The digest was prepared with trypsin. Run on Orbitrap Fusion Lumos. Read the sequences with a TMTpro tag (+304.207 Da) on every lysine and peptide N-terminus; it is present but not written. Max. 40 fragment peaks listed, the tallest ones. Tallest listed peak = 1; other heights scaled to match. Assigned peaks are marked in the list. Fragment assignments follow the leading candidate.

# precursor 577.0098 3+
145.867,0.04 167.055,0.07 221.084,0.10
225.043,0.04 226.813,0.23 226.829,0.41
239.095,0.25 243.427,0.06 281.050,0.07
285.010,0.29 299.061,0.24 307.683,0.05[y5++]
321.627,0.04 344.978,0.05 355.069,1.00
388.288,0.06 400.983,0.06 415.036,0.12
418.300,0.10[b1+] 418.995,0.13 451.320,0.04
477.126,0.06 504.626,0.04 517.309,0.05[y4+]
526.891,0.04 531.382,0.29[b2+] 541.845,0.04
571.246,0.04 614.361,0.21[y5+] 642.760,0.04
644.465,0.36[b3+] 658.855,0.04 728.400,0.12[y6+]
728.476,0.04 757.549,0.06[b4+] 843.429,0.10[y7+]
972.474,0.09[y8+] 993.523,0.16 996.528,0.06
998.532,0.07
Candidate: LLLIEDNPLTQR 0.99
Mods: only the fixed ones
Elemental formula: C71[13C]7H134N18[15N]2O23
Calculated mass: 1728.0106 Da
Matched intensity: 27%
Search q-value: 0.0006
Neutral mass: 1728.008 Da